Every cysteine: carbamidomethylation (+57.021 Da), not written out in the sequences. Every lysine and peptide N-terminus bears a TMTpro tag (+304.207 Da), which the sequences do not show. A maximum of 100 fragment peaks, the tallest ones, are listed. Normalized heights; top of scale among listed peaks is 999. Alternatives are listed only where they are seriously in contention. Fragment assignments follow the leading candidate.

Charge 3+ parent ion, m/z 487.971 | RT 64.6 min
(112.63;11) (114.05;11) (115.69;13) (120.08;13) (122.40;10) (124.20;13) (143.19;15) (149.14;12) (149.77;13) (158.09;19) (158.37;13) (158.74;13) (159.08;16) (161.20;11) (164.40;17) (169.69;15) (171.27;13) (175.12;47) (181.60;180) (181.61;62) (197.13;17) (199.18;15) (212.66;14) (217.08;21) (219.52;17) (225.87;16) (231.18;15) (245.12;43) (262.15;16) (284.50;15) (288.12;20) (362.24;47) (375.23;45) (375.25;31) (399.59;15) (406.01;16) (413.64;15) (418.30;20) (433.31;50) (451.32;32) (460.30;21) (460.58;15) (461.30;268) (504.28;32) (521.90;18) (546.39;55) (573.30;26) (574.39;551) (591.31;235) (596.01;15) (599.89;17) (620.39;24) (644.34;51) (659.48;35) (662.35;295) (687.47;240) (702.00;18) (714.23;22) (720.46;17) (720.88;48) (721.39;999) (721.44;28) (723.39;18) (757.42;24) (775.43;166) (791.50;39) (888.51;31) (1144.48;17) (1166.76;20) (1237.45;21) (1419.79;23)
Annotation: 175.12 -> y(1); 262.15 -> y(2); 375.23 -> y(3); 504.28 -> y(4); 591.31 -> y(5); 662.35 -> y(6); 775.43 -> y(7); 888.51 -> y(8); 362.24 -> b(1); 461.30 -> b(2); 574.39 -> b(3); 687.47 -> b(4); 158.09 -> y(1)-NH3; 245.12 -> y(2)-NH3; 573.30 -> y(5)-H2O; 644.34 -> y(6)-H2O; 757.42 -> y(7)-H2O; 433.31 -> a(2); 546.39 -> a(3); 659.48 -> a(4); 159.08 -> AS internal; 217.08 -> SE internal; 288.12 -> ASE internal
Sequence: GVLILASELSR [99%]
Monoisotopic mass: 1460.8887 Da
Intensity explained: 53%
Bond coverage: 10 of 10
Protein: Translin (Tsn, Q62348)
Protein positions: 143-153
Measured neutral mass: 1460.891 Da
Order not shown by the fragments: none

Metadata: The sample under study is from Mus musculus. Experimental condition: multiplex: pooled TMTpro-16plex channels of mixed experimental conditions. The peptides result from digestion with trypsin. The instrument in this experiment was Orbitrap Eclipse; ions were fragmented by HCD.